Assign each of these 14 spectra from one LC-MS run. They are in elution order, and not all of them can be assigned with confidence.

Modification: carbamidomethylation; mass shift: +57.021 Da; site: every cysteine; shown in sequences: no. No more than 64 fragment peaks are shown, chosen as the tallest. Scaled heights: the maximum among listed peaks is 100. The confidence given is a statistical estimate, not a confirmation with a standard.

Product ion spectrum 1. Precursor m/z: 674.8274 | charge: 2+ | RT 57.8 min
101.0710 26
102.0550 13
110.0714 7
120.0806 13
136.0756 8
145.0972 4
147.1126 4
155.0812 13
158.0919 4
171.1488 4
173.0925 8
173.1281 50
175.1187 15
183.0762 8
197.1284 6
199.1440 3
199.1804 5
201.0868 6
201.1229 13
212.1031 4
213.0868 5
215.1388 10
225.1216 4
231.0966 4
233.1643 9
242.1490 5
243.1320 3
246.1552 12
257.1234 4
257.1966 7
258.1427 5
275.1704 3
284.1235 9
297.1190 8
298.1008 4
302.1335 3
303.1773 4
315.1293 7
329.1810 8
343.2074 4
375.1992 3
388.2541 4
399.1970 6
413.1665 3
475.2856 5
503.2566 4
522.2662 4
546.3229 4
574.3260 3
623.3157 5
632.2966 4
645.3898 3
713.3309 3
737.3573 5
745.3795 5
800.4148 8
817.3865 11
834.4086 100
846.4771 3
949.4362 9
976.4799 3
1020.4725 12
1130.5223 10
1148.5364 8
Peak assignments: y1 +K at 147.1126, y2 +Q at 275.1704, y3 +L at 388.2541, y5 +GE at 574.3260, y7 +PE at 800.4148, y2-NH3 at 258.1427, a2 at 233.1643, imm Q at 101.0710, imm E at 102.0550, imm F at 120.0806
First choice: FIQCPEGELQK - 90%
Calculated mass: 1347.6493 Da
Protein: RuvB-like helicase (A0A3Q0KM13)

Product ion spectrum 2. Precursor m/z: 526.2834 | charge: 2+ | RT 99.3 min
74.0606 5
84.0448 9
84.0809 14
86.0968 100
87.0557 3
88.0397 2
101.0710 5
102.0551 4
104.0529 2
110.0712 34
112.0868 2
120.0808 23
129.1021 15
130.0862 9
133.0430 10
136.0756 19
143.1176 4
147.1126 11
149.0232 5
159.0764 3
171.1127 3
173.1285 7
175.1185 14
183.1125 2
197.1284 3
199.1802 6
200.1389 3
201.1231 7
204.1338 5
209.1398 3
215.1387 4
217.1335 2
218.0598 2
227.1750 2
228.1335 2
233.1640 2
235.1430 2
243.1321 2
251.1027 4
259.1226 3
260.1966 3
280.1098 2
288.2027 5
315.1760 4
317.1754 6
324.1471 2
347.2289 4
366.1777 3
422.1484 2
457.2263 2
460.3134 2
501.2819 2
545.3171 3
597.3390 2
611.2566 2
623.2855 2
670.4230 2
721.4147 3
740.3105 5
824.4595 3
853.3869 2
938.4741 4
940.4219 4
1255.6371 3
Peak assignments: y1 +K at 147.1126, y2 +L at 260.1966, y3 +S at 347.2289, y4 +L at 460.3134, y8 at 938.4741, b2 +LG at 171.1127, y1-H2O at 129.1021, y1-NH3 at 130.0862, a2 at 143.1176, internal-CFN at 422.1484, imm K-NH3 at 84.0809, imm L/I at 86.0968, imm N at 87.0557, imm F at 120.0808, imm C(cam) at 133.0430
First choice: LGCFNLSLK - 99%
Calculated mass: 1050.5532 Da

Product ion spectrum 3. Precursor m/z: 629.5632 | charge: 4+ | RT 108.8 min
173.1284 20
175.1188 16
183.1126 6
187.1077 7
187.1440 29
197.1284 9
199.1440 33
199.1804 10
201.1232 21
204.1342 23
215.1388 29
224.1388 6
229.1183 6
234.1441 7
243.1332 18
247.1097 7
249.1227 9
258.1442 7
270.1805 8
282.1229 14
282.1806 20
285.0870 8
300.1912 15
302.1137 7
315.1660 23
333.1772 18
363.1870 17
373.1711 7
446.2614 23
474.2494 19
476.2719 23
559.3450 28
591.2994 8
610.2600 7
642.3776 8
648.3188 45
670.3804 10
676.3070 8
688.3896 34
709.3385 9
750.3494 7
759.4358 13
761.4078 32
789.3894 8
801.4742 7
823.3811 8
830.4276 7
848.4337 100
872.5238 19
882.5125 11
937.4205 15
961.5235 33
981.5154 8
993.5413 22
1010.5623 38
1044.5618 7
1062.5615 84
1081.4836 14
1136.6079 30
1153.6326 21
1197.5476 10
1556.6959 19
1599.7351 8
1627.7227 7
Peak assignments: y2 +GK at 204.1342, y3 +E at 333.1772, y4 +L at 446.2614, y5 +L at 559.3450, y6 +E at 688.3896, y7 +L at 801.4742, b2 +WD at 302.1137, b10 at 1197.5476, b14²⁺ at 750.3494, b15 +G at 1556.6959, b16 +A at 1627.7227, y2-NH3 at 187.1077, y3-H2O at 315.1660, y6-H2O at 670.3804, a16 at 1599.7351
First choice: WDTEDKVSHVSTGGGASLELLEGK - 90%
Calculated mass: 2514.2238 Da

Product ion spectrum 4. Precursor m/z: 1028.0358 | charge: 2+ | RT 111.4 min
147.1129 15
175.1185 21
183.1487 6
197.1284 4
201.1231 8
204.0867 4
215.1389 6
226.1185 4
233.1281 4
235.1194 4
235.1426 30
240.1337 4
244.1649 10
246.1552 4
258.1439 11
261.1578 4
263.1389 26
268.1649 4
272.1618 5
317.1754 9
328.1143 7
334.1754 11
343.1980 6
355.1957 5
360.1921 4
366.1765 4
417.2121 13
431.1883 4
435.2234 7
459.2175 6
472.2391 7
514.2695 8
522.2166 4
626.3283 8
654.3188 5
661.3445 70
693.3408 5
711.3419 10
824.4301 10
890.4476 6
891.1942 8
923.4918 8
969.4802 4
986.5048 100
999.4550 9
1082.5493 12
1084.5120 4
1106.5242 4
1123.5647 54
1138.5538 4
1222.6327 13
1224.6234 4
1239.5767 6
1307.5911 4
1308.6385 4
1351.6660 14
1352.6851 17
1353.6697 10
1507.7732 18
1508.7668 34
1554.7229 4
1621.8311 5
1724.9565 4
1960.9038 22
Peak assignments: y1 +R at 175.1185, y4 +HTT at 514.2695, y5 +F at 661.3445, y8 +PLD at 986.5048, y9 +H at 1123.5647, y10 +V at 1222.6327, y11 +E at 1351.6660, y13 +GV at 1507.7732, b2 +YV at 263.1389, b3 +A at 334.1754, b4 +T at 435.2234, b16²⁺ at 890.4476, y8-NH3 at 969.4802, b4-H2O at 417.2121, a2 at 235.1426, internal-TL-H2O at 197.1284, internal-TL at 215.1389, internal-HP at 235.1194, internal-VAT at 272.1618, internal-ATLG at 343.1980, internal-EVH at 366.1765, internal-PLDFHT at 711.3419
First choice: YVATLGVEVHPLDFHTTR - 99%
Calculated mass: 2054.0585 Da
Protein: GTP-binding nuclear protein (G4V793)

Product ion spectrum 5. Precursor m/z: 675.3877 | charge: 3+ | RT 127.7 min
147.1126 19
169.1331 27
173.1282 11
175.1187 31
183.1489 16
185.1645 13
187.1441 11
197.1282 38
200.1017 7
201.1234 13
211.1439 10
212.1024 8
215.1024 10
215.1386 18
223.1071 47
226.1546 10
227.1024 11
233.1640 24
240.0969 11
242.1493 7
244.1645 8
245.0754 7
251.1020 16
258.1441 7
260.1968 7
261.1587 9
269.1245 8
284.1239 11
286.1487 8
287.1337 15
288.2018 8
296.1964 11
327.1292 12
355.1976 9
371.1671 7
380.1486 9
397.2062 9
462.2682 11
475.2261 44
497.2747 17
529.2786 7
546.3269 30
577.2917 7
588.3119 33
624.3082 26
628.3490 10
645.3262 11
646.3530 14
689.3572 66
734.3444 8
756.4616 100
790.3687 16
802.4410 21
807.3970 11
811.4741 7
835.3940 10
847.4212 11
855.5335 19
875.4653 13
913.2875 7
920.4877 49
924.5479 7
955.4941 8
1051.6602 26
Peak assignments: y1 +K at 147.1126, y2 +L at 260.1968, y5 +SAQ at 546.3269, y7 +PI at 756.4616, y8 +V at 855.5335, y10 +PV at 1051.6602, b2 +FI at 261.1587, b6 at 646.3530, b5-H2O at 529.2786, b6-H2O at 628.3490, b10-H2O at 955.4941, a2 at 233.1640, internal-GTV at 258.1441, internal-QGT-H2O at 269.1245, internal-QGT at 287.1337, internal-PVV at 296.1964, internal-PISAQ at 497.2747
First choice: FIQGTVAQGAPVVPISAQLK - 90%
Calculated mass: 2023.1466 Da
Protein: protein-synthesizing GTPase (A0A3Q0KJF0)

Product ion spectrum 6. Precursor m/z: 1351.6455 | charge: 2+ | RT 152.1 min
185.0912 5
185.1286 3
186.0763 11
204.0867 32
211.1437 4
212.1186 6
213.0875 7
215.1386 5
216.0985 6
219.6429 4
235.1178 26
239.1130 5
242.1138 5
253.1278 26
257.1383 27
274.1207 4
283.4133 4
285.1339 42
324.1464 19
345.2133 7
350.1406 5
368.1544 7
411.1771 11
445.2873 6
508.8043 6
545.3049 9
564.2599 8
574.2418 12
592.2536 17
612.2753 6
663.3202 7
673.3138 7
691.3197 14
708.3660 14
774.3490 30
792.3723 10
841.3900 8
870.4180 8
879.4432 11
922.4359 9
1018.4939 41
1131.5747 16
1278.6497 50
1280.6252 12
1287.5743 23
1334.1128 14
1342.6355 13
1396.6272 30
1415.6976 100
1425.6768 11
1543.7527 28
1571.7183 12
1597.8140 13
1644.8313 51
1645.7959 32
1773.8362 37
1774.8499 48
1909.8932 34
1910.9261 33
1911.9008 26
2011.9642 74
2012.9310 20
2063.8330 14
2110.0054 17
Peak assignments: y4 at 545.3049, y5 +Y at 708.3660, y7 +YF at 1018.4939, y8 +I at 1131.5747, y9 +F at 1278.6497, y10 +H at 1415.6976, y11 +Q at 1543.7527, y12 +T at 1644.8313, y13 +E at 1773.8362, y14 +H at 1910.9261, y15 +T at 2011.9642, b2 +HF at 285.1339, b5 +GSY at 592.2536, b6 +V at 691.3197, b7 +T at 792.3723, b11 at 1287.5743, b13 +HF at 1571.7183, b3-H2O at 324.1464, b4-H2O at 411.1771, b5-H2O at 574.2418, b6-H2O at 673.3138, b7-H2O at 774.3490, a2 at 257.1383, a5 at 564.2599, a6 at 663.3202, precursor-H2O²⁺ at 1342.6355, internal-TH at 239.1130, internal-THE at 368.1544, y13 13C at 1774.8499
First choice: HFGSYVTHETQHFIYFYLQER - 99%
Calculated mass: 2701.2714 Da
Protein: Probable dynein light chain (Q94748)

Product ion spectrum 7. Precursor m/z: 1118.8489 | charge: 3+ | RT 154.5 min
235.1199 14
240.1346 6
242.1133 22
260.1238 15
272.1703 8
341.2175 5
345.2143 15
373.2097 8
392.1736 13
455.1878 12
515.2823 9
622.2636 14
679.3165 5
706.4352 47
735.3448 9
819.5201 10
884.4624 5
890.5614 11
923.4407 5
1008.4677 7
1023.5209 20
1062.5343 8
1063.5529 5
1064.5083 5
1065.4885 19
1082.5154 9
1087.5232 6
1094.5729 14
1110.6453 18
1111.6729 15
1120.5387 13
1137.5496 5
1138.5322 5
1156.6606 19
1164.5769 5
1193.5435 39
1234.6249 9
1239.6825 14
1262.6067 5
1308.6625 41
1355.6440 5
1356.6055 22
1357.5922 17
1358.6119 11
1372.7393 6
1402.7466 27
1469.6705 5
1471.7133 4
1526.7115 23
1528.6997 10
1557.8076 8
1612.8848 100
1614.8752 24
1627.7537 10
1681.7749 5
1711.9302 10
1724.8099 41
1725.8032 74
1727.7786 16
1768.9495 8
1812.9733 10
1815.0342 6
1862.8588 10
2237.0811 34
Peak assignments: y3 +GCR at 392.1736, y5 +TE at 622.2636, y6 +I at 735.3448, y8 +CL at 1008.4677, y9 +G at 1065.4885, y11 +GA at 1193.5435, y12 +Y at 1356.6055, y13 +I at 1469.6705, y14 +G at 1526.7115, y15 +T at 1627.7537, y16 +P at 1724.8099, b15 at 1727.7786, b7-NH3 at 679.3165, b25-NH3²⁺ at 1358.6119, internal-PNQD at 455.1878, y16 13C at 1725.8032
First choice: AGLPNQDM(ox)EFVQFHPTGIYGAGCLITEGCR - 90%
Calculated mass: 3353.5268 Da
Protein: Succinate dehydrogenase [ubiquinone] flavoprotein subunit, mitochondrial (G4LY63)

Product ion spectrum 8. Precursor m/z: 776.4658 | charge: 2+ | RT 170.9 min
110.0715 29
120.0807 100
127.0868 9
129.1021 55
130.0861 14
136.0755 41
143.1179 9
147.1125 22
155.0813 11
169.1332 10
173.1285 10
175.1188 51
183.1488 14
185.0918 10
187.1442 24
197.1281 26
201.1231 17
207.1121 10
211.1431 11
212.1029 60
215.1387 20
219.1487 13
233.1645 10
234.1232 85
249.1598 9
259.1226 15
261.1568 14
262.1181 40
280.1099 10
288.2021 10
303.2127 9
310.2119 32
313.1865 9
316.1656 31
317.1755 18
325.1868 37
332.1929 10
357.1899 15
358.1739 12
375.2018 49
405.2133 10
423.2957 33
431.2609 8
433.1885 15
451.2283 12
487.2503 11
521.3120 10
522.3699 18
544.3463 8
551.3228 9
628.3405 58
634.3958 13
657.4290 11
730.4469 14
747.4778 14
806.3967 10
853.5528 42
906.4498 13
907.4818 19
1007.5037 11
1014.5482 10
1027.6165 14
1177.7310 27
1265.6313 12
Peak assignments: y1 +K at 147.1125, y2 +N at 261.1568, y3 +A at 332.1929, y4 +V at 431.2609, y5 +L at 544.3463, y6 +I at 657.4290, y8 +PV at 853.5528, y11 +PNI at 1177.7310, b2 +NF at 262.1181, b3 +L at 375.2018, y1-H2O at 129.1021, y1-NH3 at 130.0861, b3-H2O at 357.1899, b3-NH3 at 358.1739, a2 at 234.1232, internal-IPV at 310.2119, internal-LPN at 325.1868, internal-IPVI at 423.2957, internal-PNIPV at 521.3120, internal-PNIPVI at 634.3958, imm F at 120.0807
First choice: NFLPNIPVILVANK - 99%
Calculated mass: 1550.9184 Da
Protein: Putative rho GTPase (G4VAJ6)

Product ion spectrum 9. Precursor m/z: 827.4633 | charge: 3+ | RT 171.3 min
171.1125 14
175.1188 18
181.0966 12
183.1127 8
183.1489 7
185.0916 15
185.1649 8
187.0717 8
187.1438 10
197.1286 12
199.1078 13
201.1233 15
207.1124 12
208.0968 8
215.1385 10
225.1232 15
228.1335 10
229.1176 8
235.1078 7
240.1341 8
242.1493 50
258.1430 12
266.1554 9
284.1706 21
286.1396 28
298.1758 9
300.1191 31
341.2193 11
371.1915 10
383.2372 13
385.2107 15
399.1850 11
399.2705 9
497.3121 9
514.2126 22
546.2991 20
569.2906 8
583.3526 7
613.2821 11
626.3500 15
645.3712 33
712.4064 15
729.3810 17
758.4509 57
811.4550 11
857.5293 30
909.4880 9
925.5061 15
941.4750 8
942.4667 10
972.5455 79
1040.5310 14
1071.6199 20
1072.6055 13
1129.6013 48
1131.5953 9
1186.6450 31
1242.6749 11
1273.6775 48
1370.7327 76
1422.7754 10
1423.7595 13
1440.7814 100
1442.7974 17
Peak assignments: y2 +HK at 284.1706, y3 +V at 383.2372, y5 +TV at 583.3526, y6 +E at 712.4064, y7 +V at 811.4550, y8 +N at 925.5061, y10 +GF at 1129.6013, y11 +I at 1242.6749, y13 +PT at 1440.7814, b2 +LQ at 242.1493, b3 +V at 341.2193, b6 +GEV at 626.3500, y13-H2O at 1422.7754, y13-NH3 at 1423.7595, b2-NH3 at 225.1232, b9-H2O at 909.4880, internal-VGE at 286.1396
First choice: LQVGEVVTTIPTIGFNVETVVHK - 99%
Calculated mass: 2479.3686 Da
Protein: ADP-ribosylation factor-like protein 1 (G4LXT7)

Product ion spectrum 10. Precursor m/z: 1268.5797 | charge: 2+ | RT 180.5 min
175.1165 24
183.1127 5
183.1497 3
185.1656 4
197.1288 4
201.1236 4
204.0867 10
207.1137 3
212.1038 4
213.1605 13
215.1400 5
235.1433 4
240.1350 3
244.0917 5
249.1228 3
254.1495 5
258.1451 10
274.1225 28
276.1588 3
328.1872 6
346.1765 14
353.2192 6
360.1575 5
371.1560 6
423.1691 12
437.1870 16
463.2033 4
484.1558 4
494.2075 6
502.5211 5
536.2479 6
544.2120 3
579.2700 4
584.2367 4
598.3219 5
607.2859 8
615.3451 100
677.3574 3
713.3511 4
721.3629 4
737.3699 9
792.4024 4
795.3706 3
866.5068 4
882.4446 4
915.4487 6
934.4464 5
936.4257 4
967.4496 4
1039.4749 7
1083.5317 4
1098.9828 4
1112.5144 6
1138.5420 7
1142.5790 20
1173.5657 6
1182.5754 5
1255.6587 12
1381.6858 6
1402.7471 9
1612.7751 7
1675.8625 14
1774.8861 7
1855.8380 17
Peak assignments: y1 +R at 175.1165, y5 at 615.3451, y8 +AND at 915.4487, y10 +NL at 1142.5790, y11 +L at 1255.6587, y12 +F at 1402.7471, y14 +CL at 1675.8625, y15 +V at 1774.8861, b2 +EN at 244.0917, y5-NH3 at 598.3219, y6-NH3 at 713.3511, y20-NH3²⁺ at 1138.5420
First choice: ENGSMENVCLFLNLANDPTIER - 90%
Calculated mass: 2535.1734 Da
Protein: Vacuolar proton pump subunit B (G4LWA8)

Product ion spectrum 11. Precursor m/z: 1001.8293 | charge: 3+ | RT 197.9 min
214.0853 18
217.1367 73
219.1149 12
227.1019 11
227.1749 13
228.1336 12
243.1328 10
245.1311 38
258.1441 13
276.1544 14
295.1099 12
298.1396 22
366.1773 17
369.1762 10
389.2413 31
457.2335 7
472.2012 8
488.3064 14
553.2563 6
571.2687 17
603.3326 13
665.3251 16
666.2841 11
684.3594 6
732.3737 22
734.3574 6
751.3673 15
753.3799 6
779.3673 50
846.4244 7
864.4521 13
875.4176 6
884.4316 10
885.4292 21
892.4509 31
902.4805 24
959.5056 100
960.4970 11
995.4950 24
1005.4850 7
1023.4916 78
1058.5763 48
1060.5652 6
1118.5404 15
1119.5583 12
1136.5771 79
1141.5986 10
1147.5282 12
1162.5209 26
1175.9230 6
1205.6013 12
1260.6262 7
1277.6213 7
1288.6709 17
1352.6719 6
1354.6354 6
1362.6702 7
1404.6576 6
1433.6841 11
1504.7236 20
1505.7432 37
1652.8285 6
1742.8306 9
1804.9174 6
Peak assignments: y2 +EK at 276.1544, y3 +L at 389.2413, y4 +V at 488.3064, y5 +D at 603.3326, y6 +E at 732.3737, y8 +GI at 902.4805, y9 +G at 959.5056, y10 +V at 1058.5763, y11 +M(ox) at 1205.6013, y12 +F at 1352.6719, b2 +MI at 245.1311, b9 at 1023.4916, b10 +I at 1136.5771, b12 +PE at 1362.6702, b14 +AA at 1504.7236, y2-H2O at 258.1441, y11-CH4SO at 1141.5986, y12-CH4SO at 1288.6709, b9-H2O at 1005.4850, b10-NH3 at 1119.5583, a2 at 217.1367, a9 at 995.4950, internal-PE at 227.1019, internal-II at 227.1749, internal-IN at 228.1336, internal-EL at 243.1328, internal-FM(ox) at 295.1099, internal-PEA at 298.1396, internal-LDH at 366.1773, internal-PEAA at 369.1762
First choice: MIINGELDHIPEAAFFM(ox)VGGIEDVLEK - 99%
Calculated mass: 3002.4769 Da
Protein: ATP synthase subunit beta (A0A3Q0KEM2)

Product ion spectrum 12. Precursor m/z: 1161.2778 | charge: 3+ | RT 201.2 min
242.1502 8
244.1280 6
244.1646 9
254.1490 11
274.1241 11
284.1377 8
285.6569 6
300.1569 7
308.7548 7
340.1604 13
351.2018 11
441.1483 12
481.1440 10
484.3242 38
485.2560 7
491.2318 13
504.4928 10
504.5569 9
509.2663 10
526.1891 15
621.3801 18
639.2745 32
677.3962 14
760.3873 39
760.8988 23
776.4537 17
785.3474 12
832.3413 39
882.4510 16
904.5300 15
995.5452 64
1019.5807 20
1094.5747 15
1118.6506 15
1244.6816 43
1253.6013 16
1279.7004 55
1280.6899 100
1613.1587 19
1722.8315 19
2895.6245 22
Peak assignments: y4 at 484.3242, y5 +H at 621.3801, y7 +CT at 882.4510, y8 +L at 995.5452, y11 +GNI at 1279.7004, b3 +AGI at 242.1502, b12 at 1118.6506, internal-TAA at 244.1280, internal-PGV at 254.1490, internal-EIG at 300.1569, internal-PPGV at 351.2018
First choice: AGIPPGVLNVVTAAVDDNGAEEIGNILCTHPIVR - 60%

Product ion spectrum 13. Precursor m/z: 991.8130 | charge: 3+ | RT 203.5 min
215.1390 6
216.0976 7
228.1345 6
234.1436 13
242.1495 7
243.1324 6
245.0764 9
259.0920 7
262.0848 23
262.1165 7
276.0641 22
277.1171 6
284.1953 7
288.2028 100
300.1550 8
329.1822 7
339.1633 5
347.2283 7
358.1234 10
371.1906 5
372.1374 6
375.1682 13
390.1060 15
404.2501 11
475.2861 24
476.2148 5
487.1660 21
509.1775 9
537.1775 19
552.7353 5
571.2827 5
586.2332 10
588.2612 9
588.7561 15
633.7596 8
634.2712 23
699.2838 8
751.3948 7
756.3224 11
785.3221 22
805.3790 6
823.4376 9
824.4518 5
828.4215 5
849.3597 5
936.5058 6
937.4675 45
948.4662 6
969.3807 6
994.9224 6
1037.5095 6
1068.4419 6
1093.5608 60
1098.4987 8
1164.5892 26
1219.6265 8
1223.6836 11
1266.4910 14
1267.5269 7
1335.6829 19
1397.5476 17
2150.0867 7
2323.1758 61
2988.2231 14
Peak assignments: y2 +SK at 234.1436, y3 +I at 347.2283, y4 +G at 404.2501, y5 +A at 475.2861, y7 +FE at 751.3948, y9 +GE at 937.4675, y11 +GV at 1093.5608, y12 +A at 1164.5892, b2 +NM(ox) at 262.0848, b3 +I at 375.1682, b4 +T at 476.2148, b12 at 1266.4910, internal-AGV at 228.1345, internal-VAA at 242.1495, internal-IVA at 284.1953, internal-AGIS at 329.1822, internal-EAGI at 371.1906
First choice: NM(ox)ITGTSQADCAM(ox)LIVAAGVGEFEAGISK - 90%
Calculated mass: 2972.3929 Da
Protein: Elongation factor 1-alpha (G4VAD2)

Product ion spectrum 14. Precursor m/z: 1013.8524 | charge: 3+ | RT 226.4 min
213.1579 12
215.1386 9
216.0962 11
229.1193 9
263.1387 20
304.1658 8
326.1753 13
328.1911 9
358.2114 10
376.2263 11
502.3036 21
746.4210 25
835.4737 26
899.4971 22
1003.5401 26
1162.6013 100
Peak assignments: y2 +ER at 304.1658, y7 at 835.4737, y10 +PTE at 1162.6013, b2 +YV at 263.1387, b3 +L at 376.2263, b3-H2O at 358.2114, internal-LD at 229.1193, internal-PLD at 326.1753
First choice: YVLLVFYPLDFTFVCPTELIAFSER - 60%

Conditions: Sample organism: Schistosoma mansoni. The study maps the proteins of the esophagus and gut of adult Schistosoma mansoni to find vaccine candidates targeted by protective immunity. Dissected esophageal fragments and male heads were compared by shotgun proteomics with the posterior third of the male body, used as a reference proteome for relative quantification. Conditions of this sample: material: male posterior third (back end); time: adult, 45 days after mouse infection; sex: male. Digestion of the proteins employed trypsin.